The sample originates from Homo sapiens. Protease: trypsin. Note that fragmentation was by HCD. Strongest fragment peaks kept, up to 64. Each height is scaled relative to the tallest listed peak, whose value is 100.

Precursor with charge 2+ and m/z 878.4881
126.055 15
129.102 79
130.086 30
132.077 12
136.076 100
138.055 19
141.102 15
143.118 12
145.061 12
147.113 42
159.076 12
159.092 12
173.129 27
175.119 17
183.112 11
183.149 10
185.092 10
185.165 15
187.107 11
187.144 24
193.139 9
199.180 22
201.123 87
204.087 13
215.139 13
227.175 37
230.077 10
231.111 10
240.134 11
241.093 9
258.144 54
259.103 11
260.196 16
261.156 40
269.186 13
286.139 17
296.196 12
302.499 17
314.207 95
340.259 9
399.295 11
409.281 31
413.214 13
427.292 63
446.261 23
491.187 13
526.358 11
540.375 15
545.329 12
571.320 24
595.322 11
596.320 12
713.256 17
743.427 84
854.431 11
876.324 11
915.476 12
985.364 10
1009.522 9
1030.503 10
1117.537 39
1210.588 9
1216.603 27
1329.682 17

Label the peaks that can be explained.
147.11 is y1 | 260.20 is y2 | 446.26 is y4 | 545.33 is y5 | 743.43 is y7 | 915.48 is y9 | 1030.50 is y10 | 1117.54 is y11 | 1216.60 is y12 | 1329.68 is y13 | 201.12 is b2 | 314.21 is b3 | 427.29 is b4 | 540.38 is b5 | 129.10 is y1-H2O | 130.09 is y1-NH3 | 183.11 is b2-H2O | 296.20 is b3-H2O | 409.28 is b4-H2O | 173.13 is a2 | 399.30 is a4 | 187.11 is VS internal | 199.18 is LI-CO internal | 227.18 is LI internal | 240.13 is TVG-H2O internal | 258.14 is TVG internal | 286.14 is VGE internal | 340.26 is LII internal

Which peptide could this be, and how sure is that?
SLIILVSDGDPTVGELK, 0.99

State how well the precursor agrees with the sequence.
The calculated m/z comes out at 878.4906, for an error of -2.8 ppm.

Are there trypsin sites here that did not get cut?
No.

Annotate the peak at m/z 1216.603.
m/z 1216.603, ion y12, the last 12 residues (VSDGDPTVGELK), charge 1+.

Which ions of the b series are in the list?
b2, b3, b4 and b5.